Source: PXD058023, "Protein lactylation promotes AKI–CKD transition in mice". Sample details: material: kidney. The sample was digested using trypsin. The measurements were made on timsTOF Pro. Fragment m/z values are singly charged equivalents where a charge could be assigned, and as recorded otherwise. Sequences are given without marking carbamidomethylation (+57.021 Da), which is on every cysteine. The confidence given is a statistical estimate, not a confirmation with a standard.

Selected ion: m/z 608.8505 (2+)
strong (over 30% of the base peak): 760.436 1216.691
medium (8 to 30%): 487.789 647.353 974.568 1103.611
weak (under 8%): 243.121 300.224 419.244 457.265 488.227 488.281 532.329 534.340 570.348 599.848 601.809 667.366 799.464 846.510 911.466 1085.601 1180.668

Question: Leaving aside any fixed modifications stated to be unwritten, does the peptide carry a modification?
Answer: Affirmative: hydroxyisobutyrylation on K3.

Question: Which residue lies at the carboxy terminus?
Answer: Arginine (R)

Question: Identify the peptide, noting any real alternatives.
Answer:
  LEK(hib)LDIMIR (0.90)

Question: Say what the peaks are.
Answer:
1216.691	parent
760.436	y6
647.353	y5
974.568	y7
1103.611	y8
487.789	y7 2+
457.265	b3
419.244	y3
1085.601	y8-H2O
570.348	b4
532.329	y4
667.366	b5-H2O
599.848	parent-H2O 2+

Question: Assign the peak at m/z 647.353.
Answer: At m/z 647.353 the ion is y5, which denotes the last 5 residues (DIMIR), charge 1+.

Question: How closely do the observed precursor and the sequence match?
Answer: Error in ppm: -2.7 (calculated m/z 608.8521).